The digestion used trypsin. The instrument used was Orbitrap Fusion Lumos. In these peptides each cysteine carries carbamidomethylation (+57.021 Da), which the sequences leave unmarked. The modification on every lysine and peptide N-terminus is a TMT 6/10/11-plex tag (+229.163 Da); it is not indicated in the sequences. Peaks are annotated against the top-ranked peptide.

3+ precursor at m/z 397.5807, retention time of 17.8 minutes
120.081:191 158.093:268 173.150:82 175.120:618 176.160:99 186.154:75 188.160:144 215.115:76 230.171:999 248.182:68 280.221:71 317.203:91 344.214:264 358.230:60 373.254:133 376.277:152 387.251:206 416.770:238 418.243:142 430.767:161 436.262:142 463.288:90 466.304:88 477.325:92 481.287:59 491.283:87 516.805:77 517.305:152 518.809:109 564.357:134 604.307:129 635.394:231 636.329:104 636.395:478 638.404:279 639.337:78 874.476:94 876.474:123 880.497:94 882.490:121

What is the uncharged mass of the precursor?
In daltons, 1189.720, from (m/z − 1.00728) × 3.

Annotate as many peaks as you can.
158.09 y1-NH3, 175.12 y1, 215.12 y2-NH3, 230.17 cleaved tag, 387.25 b3^2, 418.24 y4, 430.77 b4^2, 604.31 y6

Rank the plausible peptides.
KGESVGR (0.95)

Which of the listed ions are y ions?
y1, y4 and y6.

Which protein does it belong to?
Microtubule-associated protein 1A (Map1a, Q9QYR6), residues 923 to 929.

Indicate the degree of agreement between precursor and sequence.
The calculated value is m/z 397.5801, and the resulting error is +1.5 ppm.

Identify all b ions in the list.
b3 and b4.